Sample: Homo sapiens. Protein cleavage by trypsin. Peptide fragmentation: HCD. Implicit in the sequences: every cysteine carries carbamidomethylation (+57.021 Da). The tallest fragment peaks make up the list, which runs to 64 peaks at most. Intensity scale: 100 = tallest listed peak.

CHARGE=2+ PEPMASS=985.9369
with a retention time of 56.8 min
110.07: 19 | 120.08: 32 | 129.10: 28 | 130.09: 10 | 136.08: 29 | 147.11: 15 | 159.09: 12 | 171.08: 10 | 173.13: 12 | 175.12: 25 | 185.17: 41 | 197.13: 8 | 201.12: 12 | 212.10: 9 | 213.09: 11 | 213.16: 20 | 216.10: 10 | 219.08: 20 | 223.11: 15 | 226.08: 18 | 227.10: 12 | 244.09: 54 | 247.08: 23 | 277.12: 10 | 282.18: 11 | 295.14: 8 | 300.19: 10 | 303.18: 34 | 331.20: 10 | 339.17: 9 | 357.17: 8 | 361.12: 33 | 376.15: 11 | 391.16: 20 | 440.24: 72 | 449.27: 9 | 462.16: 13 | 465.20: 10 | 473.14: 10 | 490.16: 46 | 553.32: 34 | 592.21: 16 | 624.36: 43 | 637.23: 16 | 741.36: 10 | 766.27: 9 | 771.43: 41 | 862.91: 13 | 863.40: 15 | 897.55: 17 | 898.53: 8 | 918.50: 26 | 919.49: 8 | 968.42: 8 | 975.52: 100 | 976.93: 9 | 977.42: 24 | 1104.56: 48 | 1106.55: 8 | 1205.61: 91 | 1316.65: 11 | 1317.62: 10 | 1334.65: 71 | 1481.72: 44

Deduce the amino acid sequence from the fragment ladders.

Precursor record: m/z 985.9369 | charge 2+ | neutral mass 1969.859 Da.

The y series is read from the C-terminus and starts from water plus a proton (19.018):
y1 175.12: +156.10 = R
y2 303.18: +128.06 = Q
y3 440.24: +137.06 = H
y4 553.32: +113.08 = L/I
y5 624.36: +71.04 = A
y6 771.43: +147.07 = F
y7 918.50: +147.07 = F
y8 975.52: +57.02 = G
y9 1104.56: +129.04 = E
y10 1205.61: +101.05 = T
y11 1334.65: +129.04 = E
y12 1481.72: +147.07 = F
From: last y ion; to: whole peptide (MH+); difference: 489.15 = a gap that this step does not resolve

For the b series, read from the N-terminus and start from a proton (1.007):
b2 247.08: +246.07 = a mass that would fit D + M
b3 361.12: +114.04 = N
b4 490.16: +129.04 = E
b5 637.23: +147.07 = F
b6 766.27: +129.04 = E

These singly charged ions give only part of the sequence: <gap 246.07>NEFETEGFFALHQR. I and L are not distinguished.

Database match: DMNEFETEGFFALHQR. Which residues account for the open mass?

- DM: calculated 246.067, observed 246.07
Peptide mass: 1969.863 Da (calculated).

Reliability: 99%
Matched peaks: 175.12 y1; 303.18 y2; 440.24 y3; 553.32 y4; 624.36 y5; 771.43 y6; 918.50 y7; 975.52 y8; 1104.56 y9; 1205.61 y10; 1334.65 y11; 1481.72 y12; 741.36 y12^2; 862.91 y14^2; 247.08 b2; 361.12 b3; 490.16 b4; 637.23 b5; 766.27 b6; 1316.65 y11-H2O; 1317.62 y11-NH3; 473.14 b4-NH3; 219.08 a2; 462.16 a4; 976.93 precursor-H2O^2; 977.42 precursor-NH3^2; 216.10 int(NE-CO); 226.08 int(NE-H2O); 244.09 int(NE); 277.12 int(EF); 391.16 int(NEF); 110.07 immonium H; 120.08 immonium F; 863.40 y14^2+i